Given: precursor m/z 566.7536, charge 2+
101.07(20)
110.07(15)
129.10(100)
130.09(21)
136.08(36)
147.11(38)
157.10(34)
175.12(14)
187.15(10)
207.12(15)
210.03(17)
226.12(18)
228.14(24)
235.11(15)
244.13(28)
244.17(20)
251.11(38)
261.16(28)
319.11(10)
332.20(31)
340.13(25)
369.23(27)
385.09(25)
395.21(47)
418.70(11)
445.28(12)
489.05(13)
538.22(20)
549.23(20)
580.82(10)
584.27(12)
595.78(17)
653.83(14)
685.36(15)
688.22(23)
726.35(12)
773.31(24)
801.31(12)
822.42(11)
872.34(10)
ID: DYQAADLANK + an aluminium ion in place of three protons (+23.958 Da) (site open)
Match probability: 90%
Marked peaks: 101.07 = imm. Q | 129.10 = y1-H2O | 130.09 = y1-NH3 | 136.08 = imm. Y | 147.11 = y1 | 244.13 = y2-NH3 | 251.11 = a2 | 261.16 = y2 | 332.20 = y3 | 418.70 = y8-H2O++ | 445.28 = y4 | 549.23 = b5 | 584.27 = y5 | 688.22 = b6 | 726.35 = y7 | 773.31 = a7 | 801.31 = b7 | 872.34 = b8

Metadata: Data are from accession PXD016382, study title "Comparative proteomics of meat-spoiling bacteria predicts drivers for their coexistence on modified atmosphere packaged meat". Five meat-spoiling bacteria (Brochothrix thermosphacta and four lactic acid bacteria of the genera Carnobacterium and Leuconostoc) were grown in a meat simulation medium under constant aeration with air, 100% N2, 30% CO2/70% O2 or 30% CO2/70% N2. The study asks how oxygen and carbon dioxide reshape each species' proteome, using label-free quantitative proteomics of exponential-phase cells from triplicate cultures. Recorded for this sample: material: bacterial cells; medium: meat simulation medium; time: exponential growth phase. Protease: trypsin. Acquisition details: instrument Q Exactive HF-X, fragmentation HCD.